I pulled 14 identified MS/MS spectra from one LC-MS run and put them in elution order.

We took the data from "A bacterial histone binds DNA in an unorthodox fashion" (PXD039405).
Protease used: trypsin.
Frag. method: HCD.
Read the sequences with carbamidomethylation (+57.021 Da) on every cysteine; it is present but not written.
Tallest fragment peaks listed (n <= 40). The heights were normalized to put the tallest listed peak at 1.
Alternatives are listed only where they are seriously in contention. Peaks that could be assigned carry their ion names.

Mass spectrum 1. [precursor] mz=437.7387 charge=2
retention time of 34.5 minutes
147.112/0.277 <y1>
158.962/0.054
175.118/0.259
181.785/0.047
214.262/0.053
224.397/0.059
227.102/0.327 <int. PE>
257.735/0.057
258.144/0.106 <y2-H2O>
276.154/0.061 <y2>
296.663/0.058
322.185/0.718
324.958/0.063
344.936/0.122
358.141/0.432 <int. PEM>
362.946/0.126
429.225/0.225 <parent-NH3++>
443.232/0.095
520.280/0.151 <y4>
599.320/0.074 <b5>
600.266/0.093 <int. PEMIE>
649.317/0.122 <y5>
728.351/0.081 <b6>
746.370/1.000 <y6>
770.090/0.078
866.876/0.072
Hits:
1) KPEMIEK, secure
Calculated monoisotopic mass: 873.4630 Da; Precursor error: -0.2 ppm; Matched intensity: 61%; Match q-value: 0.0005; Order taken from the database: M4-I5

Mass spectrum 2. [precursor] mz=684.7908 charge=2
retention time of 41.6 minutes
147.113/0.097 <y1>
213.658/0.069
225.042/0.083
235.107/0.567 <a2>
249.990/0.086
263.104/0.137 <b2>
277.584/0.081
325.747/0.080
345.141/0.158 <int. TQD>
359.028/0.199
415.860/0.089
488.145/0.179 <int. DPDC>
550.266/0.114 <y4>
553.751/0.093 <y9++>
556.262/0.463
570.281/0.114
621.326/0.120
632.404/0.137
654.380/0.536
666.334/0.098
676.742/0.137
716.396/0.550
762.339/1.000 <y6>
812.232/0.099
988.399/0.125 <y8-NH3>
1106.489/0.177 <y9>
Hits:
1) DFTQDPDCDKK, probable
Calculated monoisotopic mass: 1367.5663 Da; Precursor error: +0.5 ppm; Matched intensity: 47%; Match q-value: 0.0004; Organism: Bdellovibrio bacteriovorus; Order taken from the database: D1-F2, T3-D5, P6-D7, C8-K10

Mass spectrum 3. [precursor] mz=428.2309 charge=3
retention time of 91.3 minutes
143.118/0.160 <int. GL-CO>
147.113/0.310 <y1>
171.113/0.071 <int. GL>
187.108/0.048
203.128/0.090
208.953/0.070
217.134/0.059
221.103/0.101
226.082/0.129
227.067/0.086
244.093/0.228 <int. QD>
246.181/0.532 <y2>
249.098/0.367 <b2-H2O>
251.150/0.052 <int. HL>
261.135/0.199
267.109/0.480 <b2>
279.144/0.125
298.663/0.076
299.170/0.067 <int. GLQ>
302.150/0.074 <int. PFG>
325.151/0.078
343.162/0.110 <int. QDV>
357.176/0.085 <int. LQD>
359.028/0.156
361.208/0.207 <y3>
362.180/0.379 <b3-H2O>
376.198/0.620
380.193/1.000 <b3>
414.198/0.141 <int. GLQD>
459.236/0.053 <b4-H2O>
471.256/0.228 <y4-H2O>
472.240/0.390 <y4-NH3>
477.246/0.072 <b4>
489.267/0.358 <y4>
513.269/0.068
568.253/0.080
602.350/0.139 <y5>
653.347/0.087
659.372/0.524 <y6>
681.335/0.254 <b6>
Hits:
1) EHLPFGLQDVK, secure
Calculated monoisotopic mass: 1281.6717 Da; Precursor error: -0.7 ppm; Matched intensity: 75%; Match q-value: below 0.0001; Organism: Bdellovibrio bacteriovorus; Order taken from the database: E1-H2

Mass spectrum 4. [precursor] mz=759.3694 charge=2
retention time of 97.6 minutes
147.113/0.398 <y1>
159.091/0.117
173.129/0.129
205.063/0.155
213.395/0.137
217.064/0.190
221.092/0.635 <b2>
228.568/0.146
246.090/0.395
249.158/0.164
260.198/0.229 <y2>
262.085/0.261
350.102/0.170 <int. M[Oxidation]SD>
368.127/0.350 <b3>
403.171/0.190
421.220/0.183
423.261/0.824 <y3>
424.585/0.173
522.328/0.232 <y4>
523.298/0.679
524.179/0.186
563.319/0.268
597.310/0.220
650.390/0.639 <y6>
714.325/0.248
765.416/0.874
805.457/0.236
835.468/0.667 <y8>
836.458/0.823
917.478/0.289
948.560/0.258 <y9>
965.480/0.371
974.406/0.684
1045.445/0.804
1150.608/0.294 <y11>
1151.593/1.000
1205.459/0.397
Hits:
1) YGM[Oxidation]SDLANGAVYIK, secure
Calculated monoisotopic mass: 1516.7232 Da; Precursor error: +0.7 ppm; Matched intensity: 34%; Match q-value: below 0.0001; Organism: Bdellovibrio bacteriovorus; Order taken from the database: Y1-G2, S4-D5, A7-N8, G9-A10

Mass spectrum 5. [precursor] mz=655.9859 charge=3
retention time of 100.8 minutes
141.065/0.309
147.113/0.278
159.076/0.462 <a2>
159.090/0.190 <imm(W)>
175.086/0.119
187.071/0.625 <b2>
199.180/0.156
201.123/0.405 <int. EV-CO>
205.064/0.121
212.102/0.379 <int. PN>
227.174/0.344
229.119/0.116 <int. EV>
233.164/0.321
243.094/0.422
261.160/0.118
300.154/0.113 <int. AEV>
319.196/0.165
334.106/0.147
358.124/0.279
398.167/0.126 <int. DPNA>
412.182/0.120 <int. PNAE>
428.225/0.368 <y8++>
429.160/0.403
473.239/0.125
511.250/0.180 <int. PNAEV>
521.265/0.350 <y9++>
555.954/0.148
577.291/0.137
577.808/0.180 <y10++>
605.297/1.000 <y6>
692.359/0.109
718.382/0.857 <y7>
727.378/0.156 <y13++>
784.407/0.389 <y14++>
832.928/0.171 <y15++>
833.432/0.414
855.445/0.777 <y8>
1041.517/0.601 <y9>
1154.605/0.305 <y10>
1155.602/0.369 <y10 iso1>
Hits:
1) GEDPNAEVLWHIGNTASR, secure
Calculated monoisotopic mass: 1964.9341 Da; Precursor error: +0.9 ppm; Matched intensity: 67%; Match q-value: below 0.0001; Organism: Bdellovibrio bacteriovorus; Order taken from the database: G1-E2, A6-V8, G13-R18

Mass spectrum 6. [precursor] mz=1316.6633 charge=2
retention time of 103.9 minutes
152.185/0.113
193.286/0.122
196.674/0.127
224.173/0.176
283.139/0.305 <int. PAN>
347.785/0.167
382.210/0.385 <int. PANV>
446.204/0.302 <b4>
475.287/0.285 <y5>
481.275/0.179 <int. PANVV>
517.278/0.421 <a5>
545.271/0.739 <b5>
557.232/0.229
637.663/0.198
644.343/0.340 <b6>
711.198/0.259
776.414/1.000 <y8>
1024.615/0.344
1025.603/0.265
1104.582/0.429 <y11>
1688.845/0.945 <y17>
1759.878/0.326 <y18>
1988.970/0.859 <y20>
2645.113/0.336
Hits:
1) YPANVVTQAGNDAQVTQVSDVTAGVK, probable
Calculated monoisotopic mass: 2631.3140 Da; Precursor error: -0.8 ppm; Matched intensity: 74%; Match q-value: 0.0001; Organism: Bdellovibrio bacteriovorus; Order taken from the database: Y1-N4, T7-Q8, G10-V15, T16-V18, S19-V21, T22-K26

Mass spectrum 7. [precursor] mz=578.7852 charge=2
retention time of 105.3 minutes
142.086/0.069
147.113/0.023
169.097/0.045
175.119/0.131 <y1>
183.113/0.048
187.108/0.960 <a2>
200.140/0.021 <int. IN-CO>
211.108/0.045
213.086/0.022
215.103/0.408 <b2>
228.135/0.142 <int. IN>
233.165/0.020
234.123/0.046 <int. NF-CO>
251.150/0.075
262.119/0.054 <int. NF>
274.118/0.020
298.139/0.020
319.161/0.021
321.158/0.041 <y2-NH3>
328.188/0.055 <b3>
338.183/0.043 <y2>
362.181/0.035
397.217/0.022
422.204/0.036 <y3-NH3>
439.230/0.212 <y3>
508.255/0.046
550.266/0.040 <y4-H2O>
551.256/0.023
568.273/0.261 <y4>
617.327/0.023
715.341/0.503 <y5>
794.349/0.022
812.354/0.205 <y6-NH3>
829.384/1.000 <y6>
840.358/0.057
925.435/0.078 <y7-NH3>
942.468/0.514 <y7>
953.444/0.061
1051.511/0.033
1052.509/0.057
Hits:
1) DVINFETYR, secure
Calculated monoisotopic mass: 1155.5560 Da; Precursor error: -0.2 ppm; Matched intensity: 86%; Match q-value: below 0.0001; Organism: Bdellovibrio bacteriovorus; Order taken from the database: D1-V2

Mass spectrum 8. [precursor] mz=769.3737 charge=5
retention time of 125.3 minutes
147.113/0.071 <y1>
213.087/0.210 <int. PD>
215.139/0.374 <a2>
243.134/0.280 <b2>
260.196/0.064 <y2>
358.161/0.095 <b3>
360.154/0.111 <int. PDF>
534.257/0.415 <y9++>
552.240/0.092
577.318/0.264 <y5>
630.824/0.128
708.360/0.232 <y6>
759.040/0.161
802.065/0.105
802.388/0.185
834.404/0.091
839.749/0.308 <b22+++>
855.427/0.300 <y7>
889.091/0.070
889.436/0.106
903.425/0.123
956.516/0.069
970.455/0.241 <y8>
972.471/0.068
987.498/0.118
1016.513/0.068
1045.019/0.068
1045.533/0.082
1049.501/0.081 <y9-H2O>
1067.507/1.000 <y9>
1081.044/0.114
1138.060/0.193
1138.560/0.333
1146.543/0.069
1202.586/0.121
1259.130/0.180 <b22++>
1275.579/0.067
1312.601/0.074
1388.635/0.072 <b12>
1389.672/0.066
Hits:
1) IEDANFENRGELLLTHLHEGIDMQPDFMSETLK, probable
Calculated monoisotopic mass: 3841.8291 Da; Precursor error: +0.8 ppm; Matched intensity: 63%; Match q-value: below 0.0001; Order taken from the database: I1-E2, A4-L12, L13-D22, M23-Q24, S29-T31

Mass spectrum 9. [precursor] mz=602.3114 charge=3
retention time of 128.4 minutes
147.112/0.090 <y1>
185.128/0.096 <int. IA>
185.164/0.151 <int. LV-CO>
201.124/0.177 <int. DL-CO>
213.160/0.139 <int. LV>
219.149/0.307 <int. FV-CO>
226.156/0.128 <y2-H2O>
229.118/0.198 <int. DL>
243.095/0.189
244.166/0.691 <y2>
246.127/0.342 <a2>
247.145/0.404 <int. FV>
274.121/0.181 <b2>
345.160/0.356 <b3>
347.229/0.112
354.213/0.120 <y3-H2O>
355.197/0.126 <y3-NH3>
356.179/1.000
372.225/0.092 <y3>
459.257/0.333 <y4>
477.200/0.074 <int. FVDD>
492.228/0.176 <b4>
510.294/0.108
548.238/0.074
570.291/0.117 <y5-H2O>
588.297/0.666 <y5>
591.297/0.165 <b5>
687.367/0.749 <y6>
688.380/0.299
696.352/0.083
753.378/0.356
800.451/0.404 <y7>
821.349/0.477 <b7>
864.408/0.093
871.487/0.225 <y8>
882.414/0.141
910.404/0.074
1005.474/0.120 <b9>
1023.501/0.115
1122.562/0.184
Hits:
1) CIAFVDDLALVESQPK, secure
Calculated monoisotopic mass: 1803.9077 Da; Precursor error: +2.6 ppm; Matched intensity: 72%; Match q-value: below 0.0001; Organism: Bdellovibrio bacteriovorus; Order taken from the database: C1-I2

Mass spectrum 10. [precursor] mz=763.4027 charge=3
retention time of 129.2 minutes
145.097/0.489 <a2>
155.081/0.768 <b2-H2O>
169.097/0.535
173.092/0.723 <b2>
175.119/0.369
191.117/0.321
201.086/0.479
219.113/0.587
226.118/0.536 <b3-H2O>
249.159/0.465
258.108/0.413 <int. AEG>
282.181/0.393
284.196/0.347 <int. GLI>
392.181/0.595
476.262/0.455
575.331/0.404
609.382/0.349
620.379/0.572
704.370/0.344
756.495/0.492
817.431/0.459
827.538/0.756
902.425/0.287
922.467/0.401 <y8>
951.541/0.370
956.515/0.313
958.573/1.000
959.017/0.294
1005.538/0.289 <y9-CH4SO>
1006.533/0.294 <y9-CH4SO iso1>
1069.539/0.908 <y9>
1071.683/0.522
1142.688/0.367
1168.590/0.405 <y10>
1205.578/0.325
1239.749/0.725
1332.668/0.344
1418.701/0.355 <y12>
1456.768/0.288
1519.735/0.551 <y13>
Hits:
1) ATAEGLILTSYVFNELM[Oxidation]SGKK, probable
Calculated monoisotopic mass: 2287.1770 Da; Precursor error: +4.1 ppm; Matched intensity: 34%; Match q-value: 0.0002; Organism: Bdellovibrio bacteriovorus; Order taken from the database: A1-T2, A3-L8, S10-Y11, N14-K21
Likely interfering peptide: NGQAVLDEAIASGDEIEVGPFR [z=3] - 175.119 = y1, 476.262 = y4, 575.331 = y5, 704.370 = y6, 1205.578 = y11

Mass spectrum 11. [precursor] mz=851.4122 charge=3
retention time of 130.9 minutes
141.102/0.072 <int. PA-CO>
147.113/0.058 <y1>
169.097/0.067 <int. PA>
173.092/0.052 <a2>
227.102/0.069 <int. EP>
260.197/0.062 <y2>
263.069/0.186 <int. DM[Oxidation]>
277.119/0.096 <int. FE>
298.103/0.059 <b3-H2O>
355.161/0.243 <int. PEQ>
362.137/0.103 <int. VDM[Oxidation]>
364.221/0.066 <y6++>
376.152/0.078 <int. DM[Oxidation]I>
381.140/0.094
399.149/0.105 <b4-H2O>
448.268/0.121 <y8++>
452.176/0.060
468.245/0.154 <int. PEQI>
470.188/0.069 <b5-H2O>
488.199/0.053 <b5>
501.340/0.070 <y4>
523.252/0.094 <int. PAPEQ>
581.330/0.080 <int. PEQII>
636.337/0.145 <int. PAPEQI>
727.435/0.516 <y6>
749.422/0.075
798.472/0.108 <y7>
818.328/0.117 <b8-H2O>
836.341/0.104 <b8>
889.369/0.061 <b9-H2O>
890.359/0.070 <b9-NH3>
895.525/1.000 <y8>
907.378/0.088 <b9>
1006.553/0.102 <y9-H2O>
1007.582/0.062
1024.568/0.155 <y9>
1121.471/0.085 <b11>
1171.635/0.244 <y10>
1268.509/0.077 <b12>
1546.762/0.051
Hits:
1) EADTASNFAVDM[Oxidation]IFEPAPEQIIK, secure
Calculated monoisotopic mass: 2551.2152 Da; Precursor error: -0.2 ppm; Matched intensity: 93%; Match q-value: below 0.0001; Organism: Bdellovibrio bacteriovorus; Order taken from the database: E1-A5, S6-F8, V10-D11, P18-E19, Q20-I21

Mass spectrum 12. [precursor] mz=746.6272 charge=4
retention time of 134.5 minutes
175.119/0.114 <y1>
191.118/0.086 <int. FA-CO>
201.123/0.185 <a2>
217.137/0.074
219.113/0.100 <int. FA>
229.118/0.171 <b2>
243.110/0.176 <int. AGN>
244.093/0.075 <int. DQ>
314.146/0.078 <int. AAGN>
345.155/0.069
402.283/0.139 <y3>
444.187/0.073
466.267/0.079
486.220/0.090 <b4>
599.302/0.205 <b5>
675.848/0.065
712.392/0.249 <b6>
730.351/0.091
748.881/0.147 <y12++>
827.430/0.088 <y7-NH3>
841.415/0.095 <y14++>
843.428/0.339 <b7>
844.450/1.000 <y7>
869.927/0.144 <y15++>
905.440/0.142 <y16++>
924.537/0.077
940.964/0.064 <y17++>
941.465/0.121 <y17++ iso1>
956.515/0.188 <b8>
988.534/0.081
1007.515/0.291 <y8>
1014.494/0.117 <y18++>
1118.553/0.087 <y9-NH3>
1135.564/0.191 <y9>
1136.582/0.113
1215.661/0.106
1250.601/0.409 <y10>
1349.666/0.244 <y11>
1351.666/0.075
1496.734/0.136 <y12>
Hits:
1) VEEQIIMIFAAGNAFVDQYPETDVKR, secure
Calculated monoisotopic mass: 2982.4797 Da; Precursor error: -0.0 ppm; Matched intensity: 86%; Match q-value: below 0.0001; Organism: Bdellovibrio bacteriovorus; Order taken from the database: V1-E2, E3-Q4, N13-A14, P20-D23, V24-K25

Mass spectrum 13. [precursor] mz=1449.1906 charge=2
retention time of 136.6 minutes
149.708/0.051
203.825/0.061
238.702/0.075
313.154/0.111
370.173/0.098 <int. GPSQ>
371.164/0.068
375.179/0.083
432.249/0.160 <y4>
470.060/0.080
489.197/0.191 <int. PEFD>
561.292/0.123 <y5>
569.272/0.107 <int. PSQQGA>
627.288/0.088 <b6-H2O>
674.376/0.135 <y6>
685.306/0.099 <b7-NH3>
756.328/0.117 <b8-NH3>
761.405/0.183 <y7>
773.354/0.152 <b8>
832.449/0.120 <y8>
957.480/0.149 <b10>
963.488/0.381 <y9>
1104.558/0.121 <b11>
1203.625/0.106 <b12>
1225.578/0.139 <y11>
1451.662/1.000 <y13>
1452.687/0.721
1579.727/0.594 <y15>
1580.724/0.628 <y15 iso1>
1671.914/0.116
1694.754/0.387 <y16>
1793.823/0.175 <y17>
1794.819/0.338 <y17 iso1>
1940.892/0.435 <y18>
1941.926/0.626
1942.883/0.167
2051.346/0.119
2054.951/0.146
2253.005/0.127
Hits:
1) FGPSQQGAAIFVDGAPEFDMASLEGLDK, probable
Calculated monoisotopic mass: 2896.3589 Da; Precursor error: +2.7 ppm; Matched intensity: 70%; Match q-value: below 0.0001; Organism: Bdellovibrio bacteriovorus; Order taken from the database: F1-A8, A9-I10, G14-A15, P16-E17, F18-D19, G25-K28

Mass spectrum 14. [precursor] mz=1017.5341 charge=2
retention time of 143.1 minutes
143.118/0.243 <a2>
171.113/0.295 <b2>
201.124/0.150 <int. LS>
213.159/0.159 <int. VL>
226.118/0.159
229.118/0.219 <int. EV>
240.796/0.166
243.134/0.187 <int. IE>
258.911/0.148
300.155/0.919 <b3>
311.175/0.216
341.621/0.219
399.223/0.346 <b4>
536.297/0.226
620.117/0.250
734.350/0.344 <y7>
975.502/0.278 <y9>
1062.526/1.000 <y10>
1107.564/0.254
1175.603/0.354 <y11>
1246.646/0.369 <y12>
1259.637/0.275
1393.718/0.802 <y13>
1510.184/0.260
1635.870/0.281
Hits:
1) GIEVLEFALSLQNMDLGGK, secure
Calculated monoisotopic mass: 2033.0503 Da; Precursor error: +1.6 ppm; Matched intensity: 70%; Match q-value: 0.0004; Organism: Bdellovibrio bacteriovorus; Order taken from the database: G1-I2, L5-E6, L11-Q12, N13-K19